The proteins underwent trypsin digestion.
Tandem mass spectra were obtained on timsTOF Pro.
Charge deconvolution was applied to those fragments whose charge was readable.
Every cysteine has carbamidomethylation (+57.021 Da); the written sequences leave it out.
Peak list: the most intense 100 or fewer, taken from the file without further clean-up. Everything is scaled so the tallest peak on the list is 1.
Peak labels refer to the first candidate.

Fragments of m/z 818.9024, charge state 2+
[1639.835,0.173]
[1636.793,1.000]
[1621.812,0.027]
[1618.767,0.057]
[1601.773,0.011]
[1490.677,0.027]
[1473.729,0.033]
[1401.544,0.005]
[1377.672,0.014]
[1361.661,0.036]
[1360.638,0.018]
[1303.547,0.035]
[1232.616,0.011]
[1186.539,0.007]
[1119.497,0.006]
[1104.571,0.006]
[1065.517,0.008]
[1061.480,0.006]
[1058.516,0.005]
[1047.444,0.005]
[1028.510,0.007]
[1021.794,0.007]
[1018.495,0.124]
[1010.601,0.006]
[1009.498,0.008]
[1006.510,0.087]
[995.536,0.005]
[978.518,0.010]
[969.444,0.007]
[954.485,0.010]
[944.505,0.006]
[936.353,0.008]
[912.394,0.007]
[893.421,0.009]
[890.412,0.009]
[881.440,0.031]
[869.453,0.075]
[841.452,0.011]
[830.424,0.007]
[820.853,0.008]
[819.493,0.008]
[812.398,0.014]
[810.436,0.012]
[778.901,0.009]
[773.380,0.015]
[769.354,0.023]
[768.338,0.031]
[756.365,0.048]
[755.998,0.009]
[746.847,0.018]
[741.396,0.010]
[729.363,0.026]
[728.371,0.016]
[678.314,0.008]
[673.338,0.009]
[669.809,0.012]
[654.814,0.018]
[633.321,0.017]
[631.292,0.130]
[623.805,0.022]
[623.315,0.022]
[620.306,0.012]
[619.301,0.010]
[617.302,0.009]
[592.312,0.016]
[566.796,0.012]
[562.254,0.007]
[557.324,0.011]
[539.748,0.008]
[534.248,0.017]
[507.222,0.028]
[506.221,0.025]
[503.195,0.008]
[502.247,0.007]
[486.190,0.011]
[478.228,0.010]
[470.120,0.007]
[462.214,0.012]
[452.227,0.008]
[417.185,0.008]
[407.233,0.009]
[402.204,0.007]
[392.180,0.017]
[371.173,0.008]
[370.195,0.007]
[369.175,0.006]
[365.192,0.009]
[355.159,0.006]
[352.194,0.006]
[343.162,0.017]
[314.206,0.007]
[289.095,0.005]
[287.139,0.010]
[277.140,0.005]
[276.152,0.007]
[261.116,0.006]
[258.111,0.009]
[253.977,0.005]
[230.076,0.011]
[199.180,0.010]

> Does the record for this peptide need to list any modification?
No, nothing to report.

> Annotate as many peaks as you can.
276.152: y2
343.162: internal LDN
365.192: internal NIH
392.180: b3
478.228: a4
506.221: b4
534.248: y4
619.301: b5
623.315: y10^2
631.292: y5
728.371: y12-18^2
756.365: b6
768.338: y6
841.452: a7
869.453: b7
881.440: y7
978.518: a8
1006.510: b8
1018.495: y8
1232.616: b10
1360.638: y11
1361.661: b11
1473.729: y12
1490.677: b12
1636.793: precursor

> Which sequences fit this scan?
YLDNIHLHPEEEK (almost certain)

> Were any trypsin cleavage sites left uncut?
None present.